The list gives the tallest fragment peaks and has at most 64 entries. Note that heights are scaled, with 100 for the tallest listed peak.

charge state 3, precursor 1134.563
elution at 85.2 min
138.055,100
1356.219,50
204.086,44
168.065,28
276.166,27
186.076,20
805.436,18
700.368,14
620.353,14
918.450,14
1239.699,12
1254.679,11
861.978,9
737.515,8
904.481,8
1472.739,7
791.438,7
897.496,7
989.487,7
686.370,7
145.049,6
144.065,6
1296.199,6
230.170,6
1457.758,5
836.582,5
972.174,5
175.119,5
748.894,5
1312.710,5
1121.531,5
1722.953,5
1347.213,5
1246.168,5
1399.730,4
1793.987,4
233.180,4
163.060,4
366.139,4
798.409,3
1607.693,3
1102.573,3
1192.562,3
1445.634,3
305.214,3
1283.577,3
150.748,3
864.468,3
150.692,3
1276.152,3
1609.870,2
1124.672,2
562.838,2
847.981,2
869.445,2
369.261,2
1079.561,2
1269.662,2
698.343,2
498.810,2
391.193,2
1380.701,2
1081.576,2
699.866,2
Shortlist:
1) (+304.21)-K(+304.21)VC(+57.02)QDC(+57.02)PLLAPLN(+892.32)DTR picked at isotope +1 (confidence 0.90)
Chemical formula: C129[13C]14H240N28[15N]4O57S2
Theoretical neutral mass: 3399.6658 Da
Backbone bonds with an ion: 13 of 15
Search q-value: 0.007
From protein: Alpha-2-HS-glycoprotein (AHSG, P02765)
Residues: 144-159
Stretches of unproven order: P11-N13
Annotated peaks: 138.055 [ox HexNAc fragment]; 144.065 [ox HexNAc fragment]; 168.065 [ox HexNAc-2H2O]; 175.119 [y1]; 186.076 [ox HexNAc-H2O]; 204.086 [ox HexNAc]; 276.166 [y2]; 305.214 [intact tag]; 366.139 [ox HexHexNAc]; 369.261 [b1(2+)]; 391.193 [y3]; 498.810 [b3(2+)]; 562.838 [b4(2+)]; 620.353 [b5(2+)]; 698.343 [y6-NH3]; 700.368 [b6(2+)]; 737.515 [b1]; 748.894 [b7(2+)]; 805.436 [b8(2+)]; 836.582 [b2]; 861.978 [b9(2+)]; 897.496 [b10(2+)]; 904.481 [Y1(3+)]; 972.174 [Y2(3+)]; 1124.672 [b4]; 1239.699 [b5]; 1254.679 [Y0(2+)]; 1269.662 [y11]; 1356.219 [Y1(2+)]; 1399.730 [b6]; 1457.758 [Y2(2+)]; 1609.870 [b8]; 1722.953 [b9]; 1793.987 [b10]

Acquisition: Species sampled: Homo sapiens. Protease for the digest: trypsin. These are HCD spectra acquired on Orbitrap Exploris 480.